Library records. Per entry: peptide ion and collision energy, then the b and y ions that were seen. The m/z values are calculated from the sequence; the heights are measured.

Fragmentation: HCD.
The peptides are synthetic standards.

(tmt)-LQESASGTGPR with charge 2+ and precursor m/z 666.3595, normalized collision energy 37
	[175.119,230] (y1)
	[272.172,150] (y2)
	[329.193,160] (y3)
	[343.254,929] (b1)
	[430.241,90] (y4)
	[471.313,480] (b2)
	[487.262,150] (y5)
	[574.294,180] (y6)
	[600.355,490] (b3)
	[645.331,390] (y7)
	[687.387,340] (b4)
	[732.363,719] (y8)
	[758.425,420] (b5)
	[845.457,320] (b6)
	[861.406,470] (y9)
	[902.478,340] (b7)
	[989.465,999] (y10)
	[1003.526,360] (b8)
	[1060.547,400] (b9)

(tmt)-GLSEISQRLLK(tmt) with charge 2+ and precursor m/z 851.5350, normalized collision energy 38
	[287.192,559] (b1)
	[376.276,999] (y1)
	[400.276,490] (b2)
	[443.805,60] (y5²⁺)
	[487.308,350] (b3)
	[489.360,320] (y2)
	[543.863,280] (y7²⁺)
	[550.817,330] (b8²⁺)
	[602.444,320] (y3)
	[607.359,180] (b9²⁺)
	[616.350,769] (b4)
	[651.901,80] (y9²⁺)
	[663.901,220] (b10²⁺)
	[708.443,50] (y10²⁺)
	[729.434,340] (b5)
	[758.545,100] (y4)
	[816.466,160] (b6)
	[886.604,80] (y5)
	[944.525,120] (b7)
	[973.636,250] (y6)
	[1086.720,250] (y7)
	[1100.626,110] (b8)
	[1215.762,90] (y8)
	[1302.794,300] (y9)
	[1326.794,120] (b10)
	[1415.878,100] (y10)

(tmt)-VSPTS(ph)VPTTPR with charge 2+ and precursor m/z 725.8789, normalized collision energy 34
	[175.119,230] (y1)
	[272.172,470] (y2)
	[329.239,999] (b1)
	[373.219,80] (y3)
	[416.271,809] (b2)
	[571.320,659] (y5)
	[614.371,110] (b4)
	[670.388,320] (y6)